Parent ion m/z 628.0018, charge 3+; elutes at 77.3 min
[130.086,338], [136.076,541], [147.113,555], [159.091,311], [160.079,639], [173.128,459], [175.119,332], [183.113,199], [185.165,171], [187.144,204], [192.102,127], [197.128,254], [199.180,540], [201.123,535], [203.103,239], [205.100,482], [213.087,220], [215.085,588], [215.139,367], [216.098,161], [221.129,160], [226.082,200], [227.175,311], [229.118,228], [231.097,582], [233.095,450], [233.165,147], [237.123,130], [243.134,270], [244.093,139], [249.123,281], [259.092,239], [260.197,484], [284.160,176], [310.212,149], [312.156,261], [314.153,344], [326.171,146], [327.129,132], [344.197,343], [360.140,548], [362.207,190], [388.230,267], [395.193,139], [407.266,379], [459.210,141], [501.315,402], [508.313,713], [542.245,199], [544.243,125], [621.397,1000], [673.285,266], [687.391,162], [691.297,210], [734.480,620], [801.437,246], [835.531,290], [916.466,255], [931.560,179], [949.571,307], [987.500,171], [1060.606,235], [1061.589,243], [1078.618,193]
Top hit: MTVTEEIENTLLTFIK
Certainty: 99%
Modifications: none | Chemical formula: C84H140N18O28S | Calculated mass: 1880.9805 Da | Intensity explained: 73% | Cleavages seen: 11 of 15 | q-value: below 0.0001 | Protein match: Metal dependent phosphohydrolase (VSAL_I1513, B6EL98) | Protein positions: 1-16 | Protein's organism: Aliivibrio salmonicida | Observed mass: 1880.984 Da | Residues the ladder does not order: M1-T2, V3-E6
Explained peaks: 147.11 y1; 260.20 y2; 407.27 y3; 508.31 y4; 621.40 y5; 734.48 y6; 835.53 y7; 949.57 y8; 1078.62 y9; 233.10 b2; 691.30 b6; 130.09 y1-17; 931.56 y8-18; 1060.61 y9-18; 1061.59 y9-17; 215.09 b2-18; 314.15 b3-18; 544.24 b5-18; 673.29 b6-18; 205.10 a2; 173.13 int TV-28; 183.11 int TV-18; 187.14 int TL-28; 197.13 int TL-18; 199.18 int LL-28; 201.12 int TV; 203.10 int TE-28; 213.09 int TE-18; 215.14 int TL; 216.10 int NT; 221.13 int TF-28; 226.08 int EN-18; 227.18 int LL; 231.10 int TE; 243.13 int EI; 244.09 int EN; 249.12 int TF; 259.09 int EE; 344.20 int LTF-18; 360.14 int TEE; 362.21 int LTF; 459.21 int VTEE

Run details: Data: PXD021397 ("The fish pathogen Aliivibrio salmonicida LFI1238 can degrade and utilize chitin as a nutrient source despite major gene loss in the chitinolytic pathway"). The specimen is from Aliivibrio salmonicida LFI1238. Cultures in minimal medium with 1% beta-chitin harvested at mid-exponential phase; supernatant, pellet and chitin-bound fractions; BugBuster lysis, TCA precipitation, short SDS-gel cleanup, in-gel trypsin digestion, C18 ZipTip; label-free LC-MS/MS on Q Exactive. Sample details: strain: LFI1238; medium: minimal medium with 1% beta-chitin as sole carbon source; time: mid-exponential phase. The protein sample was treated with trypsin for digestion. How were the spectra acquired? On Q Exactive, using HCD.